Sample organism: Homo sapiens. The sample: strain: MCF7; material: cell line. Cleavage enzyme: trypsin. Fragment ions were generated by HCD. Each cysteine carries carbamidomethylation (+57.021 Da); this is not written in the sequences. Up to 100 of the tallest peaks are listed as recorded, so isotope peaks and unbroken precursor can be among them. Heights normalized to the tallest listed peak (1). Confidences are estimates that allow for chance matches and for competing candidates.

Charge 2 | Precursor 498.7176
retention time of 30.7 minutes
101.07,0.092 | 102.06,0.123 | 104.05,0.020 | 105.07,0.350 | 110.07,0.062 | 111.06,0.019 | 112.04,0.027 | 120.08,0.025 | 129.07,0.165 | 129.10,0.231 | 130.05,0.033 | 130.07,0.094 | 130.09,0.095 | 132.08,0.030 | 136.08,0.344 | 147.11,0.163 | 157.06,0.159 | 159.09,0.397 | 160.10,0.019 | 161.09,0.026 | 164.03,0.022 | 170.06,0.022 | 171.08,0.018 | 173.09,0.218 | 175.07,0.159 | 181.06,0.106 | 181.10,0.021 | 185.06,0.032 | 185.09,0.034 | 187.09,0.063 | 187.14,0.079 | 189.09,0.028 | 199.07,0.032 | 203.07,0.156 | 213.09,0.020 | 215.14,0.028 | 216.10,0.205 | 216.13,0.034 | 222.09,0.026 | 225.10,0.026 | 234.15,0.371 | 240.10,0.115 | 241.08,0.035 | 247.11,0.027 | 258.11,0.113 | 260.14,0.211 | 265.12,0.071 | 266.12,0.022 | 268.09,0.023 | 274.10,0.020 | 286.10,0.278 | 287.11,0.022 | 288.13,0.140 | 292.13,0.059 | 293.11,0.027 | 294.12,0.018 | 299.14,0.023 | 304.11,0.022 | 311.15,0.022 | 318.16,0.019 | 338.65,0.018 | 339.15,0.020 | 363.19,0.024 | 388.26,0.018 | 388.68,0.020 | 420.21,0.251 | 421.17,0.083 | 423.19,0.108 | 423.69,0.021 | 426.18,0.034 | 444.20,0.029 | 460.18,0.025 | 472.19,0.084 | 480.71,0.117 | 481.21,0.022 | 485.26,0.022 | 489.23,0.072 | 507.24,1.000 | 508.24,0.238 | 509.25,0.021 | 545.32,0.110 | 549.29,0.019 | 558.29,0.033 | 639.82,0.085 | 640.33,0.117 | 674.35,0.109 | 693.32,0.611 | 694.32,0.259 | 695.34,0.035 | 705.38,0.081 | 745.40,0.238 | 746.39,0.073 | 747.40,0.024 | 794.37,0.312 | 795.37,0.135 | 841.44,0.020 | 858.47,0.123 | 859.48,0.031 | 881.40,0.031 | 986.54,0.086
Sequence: N[+0.9840]STWSGESK [near certain, 99%]
Calculated monoisotopic mass: 995.4196 Da
Mass error: +1.0 ppm
Matched intensity: 55%
Cleavages seen: 8 of 8
Protein match: Nucleolin (NCL, P19338)
Location: 478-486
Precursor neutral mass: 995.421 Da
Order not fixed by the main ion series: none
Explained peaks: y5 = 507.24; y6 = 693.32; imm. W = 159.09; y2 = 234.15; y7 = 794.37; b3-H2O = 286.10; y6 isotope = 694.32; y4 = 420.21; y5 isotope = 508.24; y1-H2O = 129.10; int. TW-CO = 260.14; y1 = 147.11; a2 = 175.07; b2 = 203.07; int. TW = 288.13; y7 isotope = 795.37; imm. E = 102.06; y1-NH3 = 130.09; b4-H2O = 472.19; y5-H2O = 489.23; y2-H2O = 216.13; b2-H2O = 185.06; y8 = 881.40; int. ST = 189.09; int. ST-CO = 161.09; int. WSGE = 460.18; y3 = 363.19; b3-H2O isotope = 287.11; b3 = 304.11; y5 2nd isotope = 509.25; y7-H2O^2+ = 388.68; int. SGE = 274.10; imm. W isotope = 160.10; int. ST-H2O = 171.08; y6-NH3^2+ = 338.65